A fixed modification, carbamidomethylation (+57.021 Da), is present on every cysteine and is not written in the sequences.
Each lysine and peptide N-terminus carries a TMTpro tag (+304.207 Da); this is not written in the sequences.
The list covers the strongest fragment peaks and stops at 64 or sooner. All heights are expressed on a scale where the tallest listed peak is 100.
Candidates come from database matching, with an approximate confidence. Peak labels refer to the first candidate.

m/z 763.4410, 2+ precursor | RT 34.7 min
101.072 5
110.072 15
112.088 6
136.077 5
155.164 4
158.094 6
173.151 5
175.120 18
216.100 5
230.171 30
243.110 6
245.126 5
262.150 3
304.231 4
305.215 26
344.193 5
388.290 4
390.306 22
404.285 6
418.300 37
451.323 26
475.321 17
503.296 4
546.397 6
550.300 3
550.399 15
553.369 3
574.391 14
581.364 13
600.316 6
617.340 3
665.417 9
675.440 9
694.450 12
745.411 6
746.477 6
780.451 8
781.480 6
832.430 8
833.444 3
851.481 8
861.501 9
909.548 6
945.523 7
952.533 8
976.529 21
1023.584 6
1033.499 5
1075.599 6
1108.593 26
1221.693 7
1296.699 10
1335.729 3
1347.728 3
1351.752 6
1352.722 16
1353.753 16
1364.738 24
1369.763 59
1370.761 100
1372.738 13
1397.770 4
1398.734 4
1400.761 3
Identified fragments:
  175.120 y1
  262.150 y2
  503.296 y4
  617.340 y5
  832.430 y7
  945.523 y8
  418.300 b1
  581.364 b2
  694.450 b3
  781.480 b4
  909.548 b5
  1023.584 b6
  1351.752 b9
  158.094 y1-NH3
  245.126 y2-NH3
  600.316 y5-NH3
  390.306 a1
  553.369 a2
  101.072 Q immonium
  112.088 R-NH3 immonium
  136.077 Y immonium
  305.215 intact tag
Likeliest peptide: LYLSQNQISR
Probability: 99%
Close rivals: none in contention
Matched intensity: 28%
Bonds covered: 8 of 9
Species: Mus musculus
Measured neutral mass: 1524.867 Da
Order taken from the database: Q7-I8
Another precursor seems to contribute: LGVTADDVK, 2+, precursor 763.46. Ions: y1 451.323, b2 475.321, b3 574.391, y3 665.417, b4 675.440, b5 746.477, y4 780.451, y5 851.481, b6 861.501, y6 952.533, b7 976.529, b8 1075.599

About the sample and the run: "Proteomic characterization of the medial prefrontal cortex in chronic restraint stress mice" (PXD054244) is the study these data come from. Species: Mus musculus. Sample details: material: medial prefrontal cortex. The digest was prepared with trypsin. Tandem mass spectra were obtained on Orbitrap Fusion Lumos.